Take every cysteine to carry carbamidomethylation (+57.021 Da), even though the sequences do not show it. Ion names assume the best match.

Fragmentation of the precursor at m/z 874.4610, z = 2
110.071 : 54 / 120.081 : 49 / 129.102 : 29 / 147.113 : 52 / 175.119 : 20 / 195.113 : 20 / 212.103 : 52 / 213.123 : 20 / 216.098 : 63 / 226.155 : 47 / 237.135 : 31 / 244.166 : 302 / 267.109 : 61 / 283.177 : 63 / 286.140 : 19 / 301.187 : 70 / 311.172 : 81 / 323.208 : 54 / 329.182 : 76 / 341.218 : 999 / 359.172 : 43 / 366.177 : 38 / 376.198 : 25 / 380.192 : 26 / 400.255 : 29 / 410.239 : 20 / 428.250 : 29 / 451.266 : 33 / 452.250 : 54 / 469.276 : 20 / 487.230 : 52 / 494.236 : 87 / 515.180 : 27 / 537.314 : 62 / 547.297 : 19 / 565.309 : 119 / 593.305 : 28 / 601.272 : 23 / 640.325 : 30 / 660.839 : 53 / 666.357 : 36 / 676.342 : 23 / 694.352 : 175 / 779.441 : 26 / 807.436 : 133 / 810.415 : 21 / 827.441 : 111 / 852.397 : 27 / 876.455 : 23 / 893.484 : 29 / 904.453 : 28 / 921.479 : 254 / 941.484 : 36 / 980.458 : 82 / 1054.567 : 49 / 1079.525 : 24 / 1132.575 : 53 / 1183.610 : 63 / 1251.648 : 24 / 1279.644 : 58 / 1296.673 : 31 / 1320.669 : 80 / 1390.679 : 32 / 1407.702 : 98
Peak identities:
y1 +K 147.11
y2 +P 244.17
y3 +P 341.22
y4 +Q 469.28
y7 +PNF 827.44
y8 +N 941.48
y9 +L 1054.57
y10 +E 1183.61
y11 +H 1320.67
y11(2+) 660.84
b3 +AGS 216.10
b4 +I 329.18
b5 +V 428.25
b6 +H 565.31
b7 +E 694.35
b8 +L 807.44
b9 +N 921.48
b11 +PN 1132.58
b12 +F 1279.64
b12(2+) 640.33
b13 +Q 1407.70
y1-H2O 129.10
y2-H2O 226.16
y3-H2O 323.21
y4-H2O 451.27
y4-NH3 452.25
b4-H2O 311.17
b5-H2O 410.24
b6-H2O 547.30
b7-H2O 676.34
b9-NH3 904.45
b13-NH3 1390.68
a4 301.19
a5 400.26
a6 537.31
a7 666.36
a8 779.44
a9 893.48
a12 1251.65
internal-PP 195.11
internal-NP 212.10
internal-VH 237.14
internal-HE 267.11
internal-PNF 359.17
internal-VHE 366.18
internal-HEL 380.19
internal-PNFQ 487.23
internal-HELN 494.24
immonium H 110.07
immonium F 120.08
Potential peptides:
  AGSIVHELNPNFQPPK - 99%
Molecular formula: C79H122N22O23 | Mass error: +1.2 ppm | Intensity explained: 90% | Protein: Asparagine--tRNA ligase, cytoplasmic (NARS1, O43776) | Residues: 370-385 | Protein's organism: Homo sapiens | Neutral mass: 1746.907 Da | Stretches of unproven order: A1-S3, P10-N11

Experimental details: This sample is of Homo sapiens origin. The sample: clinical group: histologically normal; time: fetal; material: placenta; extract: basic reversed-phase peptide fractionation; method: basic reversed-phase fractionation, LTQ Orbitrap Elite; fraction: 23. Peptide fragmentation: HCD.